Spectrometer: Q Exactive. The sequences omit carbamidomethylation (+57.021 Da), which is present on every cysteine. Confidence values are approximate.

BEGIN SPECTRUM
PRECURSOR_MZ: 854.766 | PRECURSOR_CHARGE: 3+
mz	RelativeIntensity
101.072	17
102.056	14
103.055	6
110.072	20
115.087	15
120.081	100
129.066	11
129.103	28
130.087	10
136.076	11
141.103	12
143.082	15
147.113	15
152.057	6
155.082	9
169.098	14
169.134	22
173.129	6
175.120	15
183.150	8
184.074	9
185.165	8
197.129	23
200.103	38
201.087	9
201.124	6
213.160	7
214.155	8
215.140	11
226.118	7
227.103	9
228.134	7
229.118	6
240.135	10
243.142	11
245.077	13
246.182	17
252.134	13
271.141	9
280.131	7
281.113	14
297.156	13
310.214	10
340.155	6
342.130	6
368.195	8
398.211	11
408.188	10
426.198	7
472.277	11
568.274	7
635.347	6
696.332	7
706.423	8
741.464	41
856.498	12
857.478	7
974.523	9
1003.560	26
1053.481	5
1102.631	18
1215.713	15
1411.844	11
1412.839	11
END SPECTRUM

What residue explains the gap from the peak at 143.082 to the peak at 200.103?
The observed gap, 57.021, agrees with the residue mass of glycine (G), 57.021.

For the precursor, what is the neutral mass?
It is 2561.276 Da, since (m/z − 1.00728) × 3 gives that value.

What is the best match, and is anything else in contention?
AAGAES[Phospho]VQIDEPVLVFDLRPEVK
Probability correct: 99%

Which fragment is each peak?
147.113 (y1); 246.182 (y2); 472.277 (y4); 741.464 (y6); 856.498 (y7); 1003.560 (y8); 1102.631 (y9); 1215.713 (y10); 1411.844 (y12); 706.423 (y12++); 143.082 (b2); 200.103 (b3); 271.141 (b4); 129.103 (y1-H2O); 130.087 (y1-NH3); 568.274 (b7-H3PO4); 696.332 (b8-H3PO4); 1053.481 (b11-H3PO4); 115.087 (a2); 243.142 (a4); 129.066 (int(AG)); 169.134 (int(PV-CO)); 185.165 (int(VL-CO)); 197.129 (int(PV)); 201.087 (int(AE)); 201.124 (int(ID-CO)); 213.160 (int(VL)); 227.103 (int(EP)); 228.134 (int(VQ)); 229.118 (int(ID)); 245.077 (int(DE)); 310.214 (int(PVL)); 342.130 (int(DEP)); 101.072 (imm. Q); 102.056 (imm. E); 120.081 (imm. F); 1412.839 (y12 M+1)

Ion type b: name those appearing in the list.
b2, b3 and b4.